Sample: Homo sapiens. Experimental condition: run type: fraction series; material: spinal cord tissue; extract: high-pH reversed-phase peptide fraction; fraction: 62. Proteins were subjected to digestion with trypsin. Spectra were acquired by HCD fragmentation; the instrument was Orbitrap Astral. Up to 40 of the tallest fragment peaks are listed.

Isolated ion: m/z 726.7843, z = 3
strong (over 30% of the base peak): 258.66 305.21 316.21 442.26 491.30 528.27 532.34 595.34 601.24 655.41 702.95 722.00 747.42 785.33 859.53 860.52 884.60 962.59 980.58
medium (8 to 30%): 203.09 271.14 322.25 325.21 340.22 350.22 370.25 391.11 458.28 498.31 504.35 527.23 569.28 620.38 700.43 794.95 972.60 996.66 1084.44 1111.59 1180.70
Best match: (tmtpro)-INVLDLIIPPSFTK(tmtpro) - fairly high
Modified residues: a TMTpro tag on the N-terminus and a TMTpro tag on K14 | Calculated monoisotopic mass: 2177.3321 Da | Protein: Titin (TTN, Q8WZ42) | Taxon: Homo sapiens
What each peak is: 532.34 -> b2 | 305.21 -> whole tag | 980.58 -> y6 | 859.53 -> b5 | 442.26 -> y5++ | 504.35 -> a2 | 350.22 -> y3++ | 972.60 -> b6